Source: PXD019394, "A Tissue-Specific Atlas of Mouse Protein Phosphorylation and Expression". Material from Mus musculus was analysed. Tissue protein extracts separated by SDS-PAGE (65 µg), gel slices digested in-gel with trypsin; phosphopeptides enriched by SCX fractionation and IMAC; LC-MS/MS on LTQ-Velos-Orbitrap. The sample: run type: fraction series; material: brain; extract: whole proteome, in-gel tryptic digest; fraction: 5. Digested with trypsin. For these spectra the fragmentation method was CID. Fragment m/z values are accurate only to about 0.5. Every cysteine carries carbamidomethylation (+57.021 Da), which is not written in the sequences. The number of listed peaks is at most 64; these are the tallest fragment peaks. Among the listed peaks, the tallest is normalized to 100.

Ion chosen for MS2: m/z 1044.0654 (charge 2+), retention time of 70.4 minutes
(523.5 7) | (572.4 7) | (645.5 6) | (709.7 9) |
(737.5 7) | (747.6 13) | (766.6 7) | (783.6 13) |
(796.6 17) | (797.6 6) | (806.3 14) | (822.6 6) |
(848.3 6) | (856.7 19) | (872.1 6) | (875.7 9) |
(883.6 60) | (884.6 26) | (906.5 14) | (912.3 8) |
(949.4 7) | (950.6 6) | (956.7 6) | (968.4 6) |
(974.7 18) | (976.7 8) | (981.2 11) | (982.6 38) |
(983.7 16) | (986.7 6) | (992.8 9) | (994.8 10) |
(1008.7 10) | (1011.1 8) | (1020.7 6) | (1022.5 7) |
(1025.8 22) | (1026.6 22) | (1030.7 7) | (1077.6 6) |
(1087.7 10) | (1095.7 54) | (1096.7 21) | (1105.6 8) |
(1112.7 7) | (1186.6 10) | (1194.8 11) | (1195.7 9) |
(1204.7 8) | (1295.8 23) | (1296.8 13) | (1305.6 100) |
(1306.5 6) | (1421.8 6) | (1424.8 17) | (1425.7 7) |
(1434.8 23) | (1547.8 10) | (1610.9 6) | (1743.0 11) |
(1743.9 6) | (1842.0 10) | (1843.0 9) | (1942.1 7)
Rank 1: FEVTWETVLVSSHGAVVVK (0.99)
Mods: none
Elemental formula: C97H151N23O28
Theoretical neutral mass: 2086.1099 Da
Precursor mass error: +3.0 ppm
Share of listed intensity explained: 52%
Backbone bonds with an ion: 14 of 18
From protein: A-type potassium channel modulatory protein DPP6 (Dpp6, Q9Z218)
Neutral mass: 2086.116 Da
Stretches of unproven order: F1-V3, G14-A15, V18-K19
Marked peaks: [(572.4, "y6"), (709.7, "y7"), (796.6, "y8"), (797.6, "y8 13C"), (806.3, "y15^2"), (822.6, "b15^2"), (856.7, "y16^2"), (872.1, "b16^2"), (883.6, "y9"), (884.6, "y9 13C"), (982.6, "y10"), (983.7, "y10 13C"), (1087.7, "b9-H2O"), (1095.7, "y11"), (1096.7, "y11 13C"), (1105.6, "b9"), (1186.6, "b10-H2O"), (1194.8, "y12"), (1195.7, "y12 13C"), (1204.7, "b10"), (1295.8, "y13"), (1296.8, "y13 13C"), (1424.8, "y14"), (1425.7, "y14 13C"), (1610.9, "y15"), (1743.0, "b16"), (1743.9, "b16 13C"), (1842.0, "b17"), (1843.0, "b17 13C")]